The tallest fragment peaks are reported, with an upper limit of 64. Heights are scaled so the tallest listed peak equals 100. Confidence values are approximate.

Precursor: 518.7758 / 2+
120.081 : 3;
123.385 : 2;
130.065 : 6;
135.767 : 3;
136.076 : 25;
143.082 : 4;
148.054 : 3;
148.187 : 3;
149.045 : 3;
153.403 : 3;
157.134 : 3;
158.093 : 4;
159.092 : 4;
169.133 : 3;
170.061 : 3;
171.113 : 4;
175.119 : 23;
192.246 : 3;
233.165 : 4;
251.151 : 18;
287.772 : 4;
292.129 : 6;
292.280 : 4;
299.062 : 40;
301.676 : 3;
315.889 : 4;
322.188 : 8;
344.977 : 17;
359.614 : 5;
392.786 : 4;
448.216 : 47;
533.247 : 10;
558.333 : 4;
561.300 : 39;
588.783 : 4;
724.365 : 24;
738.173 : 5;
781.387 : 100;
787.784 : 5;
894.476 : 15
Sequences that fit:
1. AAIGYLGTDR 0.99
Mods: none
Share of listed intensity explained: 61%
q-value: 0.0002
Identified fragments:
mz,ion
781.387,y7
448.216,y4
561.300,y5
136.076,immonium Y
724.365,y6
175.119,y1
894.476,y8
171.113,internal IG
158.093,y1-NH3
143.082,b2

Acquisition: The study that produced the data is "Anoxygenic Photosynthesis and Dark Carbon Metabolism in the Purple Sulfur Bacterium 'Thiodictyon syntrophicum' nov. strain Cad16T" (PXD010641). Derived from Candidatus Thiodictyon syntrophicum str. Cad16. Digestion: trypsin. The instrument in this experiment was Q Exactive; ions were fragmented by HCD.